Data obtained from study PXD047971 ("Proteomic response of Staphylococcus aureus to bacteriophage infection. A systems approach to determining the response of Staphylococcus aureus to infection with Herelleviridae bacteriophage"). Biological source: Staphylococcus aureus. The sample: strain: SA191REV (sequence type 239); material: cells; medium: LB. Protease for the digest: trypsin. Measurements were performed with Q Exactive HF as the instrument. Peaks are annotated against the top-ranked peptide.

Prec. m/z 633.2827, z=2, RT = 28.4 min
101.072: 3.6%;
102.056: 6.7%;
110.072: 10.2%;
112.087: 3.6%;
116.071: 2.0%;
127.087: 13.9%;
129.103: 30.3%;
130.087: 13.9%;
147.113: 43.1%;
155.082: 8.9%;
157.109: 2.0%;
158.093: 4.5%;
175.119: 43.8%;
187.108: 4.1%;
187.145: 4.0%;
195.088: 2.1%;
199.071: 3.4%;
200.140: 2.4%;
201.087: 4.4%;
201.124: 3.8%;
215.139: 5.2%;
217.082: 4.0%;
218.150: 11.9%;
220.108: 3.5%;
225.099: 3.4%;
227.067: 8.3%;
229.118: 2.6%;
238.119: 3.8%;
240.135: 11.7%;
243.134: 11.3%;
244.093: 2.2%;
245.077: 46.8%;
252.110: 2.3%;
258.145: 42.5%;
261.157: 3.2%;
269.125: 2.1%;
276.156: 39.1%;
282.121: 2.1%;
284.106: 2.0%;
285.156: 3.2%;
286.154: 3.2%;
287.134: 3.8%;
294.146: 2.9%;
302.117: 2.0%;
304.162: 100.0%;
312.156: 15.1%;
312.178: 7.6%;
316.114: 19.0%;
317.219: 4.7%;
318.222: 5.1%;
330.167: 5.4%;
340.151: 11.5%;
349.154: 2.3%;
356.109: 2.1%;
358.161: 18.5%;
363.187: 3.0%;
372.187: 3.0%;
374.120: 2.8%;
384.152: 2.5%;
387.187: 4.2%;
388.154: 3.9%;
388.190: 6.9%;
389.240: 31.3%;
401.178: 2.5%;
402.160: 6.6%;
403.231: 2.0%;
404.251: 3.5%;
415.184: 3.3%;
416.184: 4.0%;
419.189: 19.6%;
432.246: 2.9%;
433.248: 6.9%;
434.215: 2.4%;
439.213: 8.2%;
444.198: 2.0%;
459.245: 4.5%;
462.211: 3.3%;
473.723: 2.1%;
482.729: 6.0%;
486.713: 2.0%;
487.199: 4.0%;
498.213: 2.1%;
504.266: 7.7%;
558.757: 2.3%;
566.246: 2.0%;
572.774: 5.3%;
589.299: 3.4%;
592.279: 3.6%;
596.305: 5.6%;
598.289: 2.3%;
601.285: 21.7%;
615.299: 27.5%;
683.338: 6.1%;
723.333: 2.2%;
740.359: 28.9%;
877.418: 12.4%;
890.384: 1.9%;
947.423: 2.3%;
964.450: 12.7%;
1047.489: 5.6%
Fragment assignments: 175.119 [y1 +R], 312.178 [y2 +H], 459.245 [y3 +F], 596.305 [y4 +H], 683.338 [y5 +S], 740.359 [y6 +G], 877.418 [y7 +H], 439.213 [y7(2+)], 964.450 [y8 +S], 482.729 [y8(2+)], 155.082 [b2 +GP], 302.117 [b3 +M(+15.99)], 157.109 [y1-H2O], 158.093 [y1-NH3], 723.333 [y6-NH3], 947.423 [y8-NH3], 473.723 [y8-H2O(2+)], 1047.489 [y9-CH4SO], 238.119 [b3-CH4SO], 284.106 [b3-H2O], 462.211 [b5-CH4SO], 127.087 [a2], 601.285 [p-CH4SO(2+)], 110.072 [imm H], 112.087 [imm R-NH3]
Peptide: GPM(+15.99)SHGSHFHR - 99%
Error: -0.9 ppm
Bond coverage: 9 of 10
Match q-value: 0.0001
From protein: Large ribosomal subunit protein uL3 (rplC, P60448)
Residues: 139-149
Organism: Staphylococcus aureus
Order taken from the database: G1-P2